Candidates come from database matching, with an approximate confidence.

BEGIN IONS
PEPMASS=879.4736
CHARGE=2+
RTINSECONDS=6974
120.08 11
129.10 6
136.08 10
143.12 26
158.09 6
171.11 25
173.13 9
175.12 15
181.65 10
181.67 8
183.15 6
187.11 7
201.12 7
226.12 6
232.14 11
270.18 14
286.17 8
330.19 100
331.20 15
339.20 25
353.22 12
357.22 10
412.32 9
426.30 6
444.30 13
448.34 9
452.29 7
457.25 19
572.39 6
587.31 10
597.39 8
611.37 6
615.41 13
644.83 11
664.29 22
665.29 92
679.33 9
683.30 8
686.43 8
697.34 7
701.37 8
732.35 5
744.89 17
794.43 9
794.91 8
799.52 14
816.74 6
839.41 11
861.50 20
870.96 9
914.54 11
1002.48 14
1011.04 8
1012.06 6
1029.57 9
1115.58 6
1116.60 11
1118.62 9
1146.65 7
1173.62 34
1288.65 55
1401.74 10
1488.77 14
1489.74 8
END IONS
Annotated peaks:
143.12,a2
158.09,y1-NH3
171.11,b2
173.13,internal-SI-CO
175.12,y1
187.11,internal-VS
201.12,internal-SI
232.14,y2
270.18,b3
339.20,b4-H2O
357.22,b4
452.29,b5-H2O
572.39,y5
587.31,y11++
644.83,y12++
686.43,y6
701.37,y13++
744.89,y14++
794.43,y15++
799.52,y7
870.96,prec-NH3++
914.54,y8
1029.57,y9
1116.60,y10
1173.62,y11
1288.65,y12
1401.74,y13
1488.77,y14
Peptide call: AVVSIDGSDDLNKLVGR [0.99]
Backbone bonds with an ion: 13 of 16
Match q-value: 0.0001
Species: Mycobacterium tuberculosis
Observed mass: 1756.933 Da

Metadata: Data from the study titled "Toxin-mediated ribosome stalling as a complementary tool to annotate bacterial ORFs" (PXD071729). The sample was prepared from Mycobacterium tuberculosis H37Rv. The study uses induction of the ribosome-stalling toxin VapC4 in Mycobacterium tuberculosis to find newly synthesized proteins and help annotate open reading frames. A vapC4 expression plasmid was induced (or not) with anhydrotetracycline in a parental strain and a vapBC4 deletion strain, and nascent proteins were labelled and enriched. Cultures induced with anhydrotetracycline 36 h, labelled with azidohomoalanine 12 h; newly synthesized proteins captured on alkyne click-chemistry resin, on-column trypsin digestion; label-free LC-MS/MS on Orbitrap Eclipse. Peptides were produced with trypsin as the protease. What were the spectra measured on? Orbitrap Eclipse.